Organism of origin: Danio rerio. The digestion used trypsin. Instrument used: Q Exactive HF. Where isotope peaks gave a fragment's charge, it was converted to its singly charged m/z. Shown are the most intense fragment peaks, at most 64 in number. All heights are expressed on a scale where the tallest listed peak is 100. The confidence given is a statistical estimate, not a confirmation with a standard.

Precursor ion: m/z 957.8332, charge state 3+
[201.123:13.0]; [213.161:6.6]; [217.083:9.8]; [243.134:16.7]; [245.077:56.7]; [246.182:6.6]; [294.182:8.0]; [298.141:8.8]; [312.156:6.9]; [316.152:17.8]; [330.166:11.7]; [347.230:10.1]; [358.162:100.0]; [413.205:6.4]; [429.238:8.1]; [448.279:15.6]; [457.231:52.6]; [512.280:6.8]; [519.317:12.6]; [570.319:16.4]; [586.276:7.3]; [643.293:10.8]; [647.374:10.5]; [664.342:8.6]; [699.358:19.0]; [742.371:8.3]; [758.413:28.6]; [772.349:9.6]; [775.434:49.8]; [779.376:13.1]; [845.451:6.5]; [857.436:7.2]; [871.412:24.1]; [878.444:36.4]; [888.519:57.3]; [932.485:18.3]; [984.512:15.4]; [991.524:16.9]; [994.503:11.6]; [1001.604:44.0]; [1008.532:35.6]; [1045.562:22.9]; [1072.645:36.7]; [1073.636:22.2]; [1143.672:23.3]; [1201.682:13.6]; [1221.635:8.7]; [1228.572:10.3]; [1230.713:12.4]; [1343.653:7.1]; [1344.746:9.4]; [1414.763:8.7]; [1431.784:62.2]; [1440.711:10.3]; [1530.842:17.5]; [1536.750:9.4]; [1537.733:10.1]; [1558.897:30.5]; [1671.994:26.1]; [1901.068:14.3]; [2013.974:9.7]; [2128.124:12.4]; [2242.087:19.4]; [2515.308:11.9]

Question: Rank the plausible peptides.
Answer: DELVLEGN[+0.9840]DIELVSNSAALIQQATTVK (prob. 0.98)

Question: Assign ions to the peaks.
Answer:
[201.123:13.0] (internal TV); [213.161:6.6] (internal LV); [217.083:9.8] (a2+); [243.134:16.7] (internal EL); [245.077:56.7] (b2+); [246.182:6.6] (y2+); [294.182:8.0] (unassigned); [298.141:8.8] (unassigned); [312.156:6.9] (unassigned); [316.152:17.8] (unassigned); [330.166:11.7] (a3+); [347.230:10.1] (y3+); [358.162:100.0] (b3+); [413.205:6.4] (unassigned); [429.238:8.1] (a4+); [448.279:15.6] (y4+); [457.231:52.6] (b4+); [512.280:6.8] (unassigned); [519.317:12.6] (y5+); [570.319:16.4] (b5+); [586.276:7.3] (unassigned); [643.293:10.8] (unassigned); [647.374:10.5] (y6+); [664.342:8.6] (unassigned); [699.358:19.0] (b6+); [742.371:8.3] (unassigned); [758.413:28.6] (y7-NH3+); [772.349:9.6] (unassigned); [775.434:49.8] (y7+); [779.376:13.1] (unassigned); [845.451:6.5] (unassigned); [857.436:7.2] (unassigned); [871.412:24.1] (b8+); [878.444:36.4] (unassigned); [888.519:57.3] (y8+); [932.485:18.3] (unassigned); [984.512:15.4] (unassigned); [991.524:16.9] (unassigned); [994.503:11.6] (unassigned); [1001.604:44.0] (y9+); [1008.532:35.6] (unassigned); [1045.562:22.9] (unassigned); [1072.645:36.7] (y10+); [1073.636:22.2] (unassigned); [1143.672:23.3] (y11+); [1201.682:13.6] (unassigned); [1221.635:8.7] (unassigned); [1228.572:10.3] (b11+); [1230.713:12.4] (y12+); [1343.653:7.1] (unassigned); [1344.746:9.4] (y13+); [1414.763:8.7] (y14-NH3+); [1431.784:62.2] (y14+); [1440.711:10.3] (b13+); [1530.842:17.5] (y15+); [1536.750:9.4] (unassigned); [1537.733:10.1] (unassigned); [1558.897:30.5] (unassigned); [1671.994:26.1] (unassigned); [1901.068:14.3] (unassigned); [2013.974:9.7] (unassigned); [2128.124:12.4] (unassigned); [2242.087:19.4] (unassigned); [2515.308:11.9] (unassigned)

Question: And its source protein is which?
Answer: Large ribosomal subunit protein uL6 (rpl9, Q5BKV9), residues 142 to 168.

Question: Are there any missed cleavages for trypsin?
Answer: The peptide contains none.